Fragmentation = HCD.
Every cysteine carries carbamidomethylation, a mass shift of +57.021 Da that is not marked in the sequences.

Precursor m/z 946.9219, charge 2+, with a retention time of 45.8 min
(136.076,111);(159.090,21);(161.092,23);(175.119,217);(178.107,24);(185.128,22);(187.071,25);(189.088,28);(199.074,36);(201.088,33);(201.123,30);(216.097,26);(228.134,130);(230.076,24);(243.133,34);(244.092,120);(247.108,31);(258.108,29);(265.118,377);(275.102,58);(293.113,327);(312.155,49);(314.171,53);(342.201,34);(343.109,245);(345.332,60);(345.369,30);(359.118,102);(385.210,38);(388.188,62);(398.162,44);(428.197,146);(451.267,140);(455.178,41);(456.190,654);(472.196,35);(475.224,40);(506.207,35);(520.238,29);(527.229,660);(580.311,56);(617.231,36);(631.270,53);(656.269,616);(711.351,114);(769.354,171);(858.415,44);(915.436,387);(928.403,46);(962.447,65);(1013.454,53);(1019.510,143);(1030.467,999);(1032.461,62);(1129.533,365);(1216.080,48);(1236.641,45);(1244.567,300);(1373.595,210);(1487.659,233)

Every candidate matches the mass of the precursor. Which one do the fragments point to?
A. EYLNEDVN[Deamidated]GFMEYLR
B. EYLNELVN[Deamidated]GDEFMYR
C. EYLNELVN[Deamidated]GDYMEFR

Answer: A

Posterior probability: 0.99
Peak assignments: y8 1030.47; y7 915.44; a2 265.12; y9 1129.53; b2 293.11; y10 1244.57; y12 1487.66; y1 175.12; y11 1373.60; y3 451.27; LN internal 228.13; NE internal 244.09; y5 711.35; Imm-Y 136.08; NED internal 359.12; b3-H2O 388.19; b2-H2O 275.10; y4 580.31; b5-H2O 631.27; y8-NH3 1013.45; y6 858.42; b4 520.24; NE-CO internal 216.10